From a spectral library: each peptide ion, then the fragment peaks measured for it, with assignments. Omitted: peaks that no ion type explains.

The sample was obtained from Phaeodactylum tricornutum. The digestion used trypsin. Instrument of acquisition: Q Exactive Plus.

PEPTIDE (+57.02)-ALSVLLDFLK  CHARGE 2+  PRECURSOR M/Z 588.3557
84.081	5	Imm-K-NH3
86.097	59	Imm-L/I
101.071	54	a1
120.081	16	Imm-F
129.102	8	y1-H2O
130.086	3	y1-NH3
147.112	8	y1
159.113	1	int SV-CO
187.107	5	int SV
199.180	2	int LL-CO
201.122	2	int LS
213.158	2	int VL
214.154	100	a2
227.174	1	int LL
242.149	13	b2
242.184	1	y2-H2O
260.195	6	y2
263.101	1	int DF
282.179	2	int LSV-H2O
300.192	8	int LSV
311.171	8	b3-H2O
329.181	2	b3
342.202	9	int LLD
376.184	6	int LDF
407.264	13	y3
410.242	4	b4-H2O
413.276	2	int LSVL
428.251	1	b4
489.270	2	int LLDF
522.291	9	y4
635.373	10	y5
748.459	13	y6
847.523	4	y7
934.557	28	y8
1047.651	2	y9
P(correct): 0.85